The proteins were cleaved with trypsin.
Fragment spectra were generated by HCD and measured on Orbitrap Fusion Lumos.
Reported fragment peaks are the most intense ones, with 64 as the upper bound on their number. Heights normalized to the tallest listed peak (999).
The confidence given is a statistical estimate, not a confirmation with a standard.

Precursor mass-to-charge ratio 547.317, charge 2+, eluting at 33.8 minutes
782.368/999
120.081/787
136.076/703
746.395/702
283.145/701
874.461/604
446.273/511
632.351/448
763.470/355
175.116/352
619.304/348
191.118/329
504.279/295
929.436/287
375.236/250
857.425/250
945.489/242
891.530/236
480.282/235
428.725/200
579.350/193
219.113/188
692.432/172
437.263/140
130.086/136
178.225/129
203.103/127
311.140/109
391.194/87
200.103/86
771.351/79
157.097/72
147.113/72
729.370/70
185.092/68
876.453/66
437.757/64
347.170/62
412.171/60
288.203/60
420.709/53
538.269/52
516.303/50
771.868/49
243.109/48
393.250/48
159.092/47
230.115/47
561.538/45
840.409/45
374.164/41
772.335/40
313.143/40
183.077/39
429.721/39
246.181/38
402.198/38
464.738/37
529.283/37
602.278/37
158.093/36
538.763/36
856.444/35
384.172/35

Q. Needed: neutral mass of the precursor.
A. 1092.619 Da; that is (m/z − 1.00728) times 2.

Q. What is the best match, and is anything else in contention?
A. TTQAIVSFVK
Confidence in the match: firm, 99%

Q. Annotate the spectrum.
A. 120.081 = immonium F | 130.086 = y1-NH3 | 147.113 = y1 | 185.092 = b2-H2O | 203.103 = b2 | 246.181 = y2 | 375.236 = y3-H2O | 393.250 = y3 | 402.198 = b4 | 437.263 = y8-H2O++ | 437.757 = y8-NH3++ | 446.273 = y8++ | 480.282 = y4 | 579.350 = y5 | 692.432 = y6 | 763.470 = y7 | 891.530 = y8

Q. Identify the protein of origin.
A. Uncharacterized protein (I4F81_003466, A0ACC3BSA1, Pyropia yezoensis), residues 747 to 756.

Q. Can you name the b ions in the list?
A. b2 and b4.